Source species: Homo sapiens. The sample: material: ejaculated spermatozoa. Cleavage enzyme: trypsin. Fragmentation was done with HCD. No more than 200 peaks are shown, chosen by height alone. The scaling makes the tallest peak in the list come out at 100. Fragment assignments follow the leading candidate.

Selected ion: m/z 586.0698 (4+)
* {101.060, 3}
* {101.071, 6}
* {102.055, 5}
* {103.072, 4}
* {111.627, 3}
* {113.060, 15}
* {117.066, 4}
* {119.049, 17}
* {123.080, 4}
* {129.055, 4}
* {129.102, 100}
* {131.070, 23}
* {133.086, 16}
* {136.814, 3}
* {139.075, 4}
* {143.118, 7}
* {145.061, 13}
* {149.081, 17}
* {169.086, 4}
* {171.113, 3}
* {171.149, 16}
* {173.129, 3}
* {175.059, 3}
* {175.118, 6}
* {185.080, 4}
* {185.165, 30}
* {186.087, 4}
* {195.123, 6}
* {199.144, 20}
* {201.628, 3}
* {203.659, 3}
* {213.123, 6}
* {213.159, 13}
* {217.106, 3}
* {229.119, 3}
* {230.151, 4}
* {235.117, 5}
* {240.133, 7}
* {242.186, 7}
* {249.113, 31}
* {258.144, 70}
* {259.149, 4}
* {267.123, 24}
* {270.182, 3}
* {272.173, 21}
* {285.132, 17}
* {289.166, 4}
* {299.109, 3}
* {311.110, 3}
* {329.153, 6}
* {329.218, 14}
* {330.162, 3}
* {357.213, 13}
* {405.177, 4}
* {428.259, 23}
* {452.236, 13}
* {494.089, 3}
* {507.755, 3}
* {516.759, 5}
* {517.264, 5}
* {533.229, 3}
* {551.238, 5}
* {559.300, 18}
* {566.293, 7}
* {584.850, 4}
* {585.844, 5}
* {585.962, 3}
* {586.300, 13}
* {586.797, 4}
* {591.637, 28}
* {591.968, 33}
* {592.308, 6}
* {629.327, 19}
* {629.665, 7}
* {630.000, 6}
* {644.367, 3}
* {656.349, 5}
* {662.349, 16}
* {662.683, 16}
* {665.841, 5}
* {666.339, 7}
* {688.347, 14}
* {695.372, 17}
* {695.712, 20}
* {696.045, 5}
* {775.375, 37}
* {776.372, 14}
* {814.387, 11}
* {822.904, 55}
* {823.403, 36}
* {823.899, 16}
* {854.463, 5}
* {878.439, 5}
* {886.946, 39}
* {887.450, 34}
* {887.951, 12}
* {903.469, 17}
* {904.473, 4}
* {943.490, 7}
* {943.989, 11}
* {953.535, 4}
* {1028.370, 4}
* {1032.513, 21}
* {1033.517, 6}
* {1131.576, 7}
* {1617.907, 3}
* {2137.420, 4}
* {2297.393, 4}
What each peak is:
101.07  immonium Q
102.06  immonium E
117.07  a2
143.12  internal GL-CO
145.06  b2
171.11  internal GL
171.15  internal VV-CO
175.12  y1
185.17  internal LV-CO
186.09  internal GQ
199.14  internal VV
213.16  internal LV
229.12  internal VE
230.15  a3
240.13  b3-H2O
242.19  internal LK
258.14  b3
259.15  b3+i
270.18  internal GLV
272.17  y2
329.22  a4
357.21  b4
428.26  y4
452.24  y8(2+)
507.76  y9-H2O(2+)
516.76  y9(2+)
517.26  y9(2+)+i
559.30  y5
566.29  y10(2+)
591.64  y16(3+)
591.97  y16(3+)+i
592.31  y16(3+)+2i
629.33  y17(3+)
629.67  y17(3+)+i
630.00  y17(3+)+2i
662.35  y18(3+)
662.68  y18(3+)+i
665.84  y12(2+)
666.34  y12(2+)+i
688.35  y6
695.37  y19(3+)
695.71  y19(3+)+i
696.05  y19(3+)+2i
775.38  y7
776.37  y7+i
814.39  y15-NH3(2+)
822.90  y15(2+)
823.40  y15(2+)+i
823.90  y15(2+)+2i
878.44  y16-NH3(2+)
886.95  y16(2+)
887.45  y16(2+)+i
887.95  y16(2+)+2i
903.47  y8
904.47  y8+i
943.49  y17(2+)
943.99  y17(2+)+i
1032.51  y9
1033.52  y9+i
1131.58  y10
Rank 1: SGLVVLKGQEAQVEKSEMGVPR (99%)
Modifications: none
Error: +1.3 ppm
Species: Homo sapiens
Observed mass: 2340.250 Da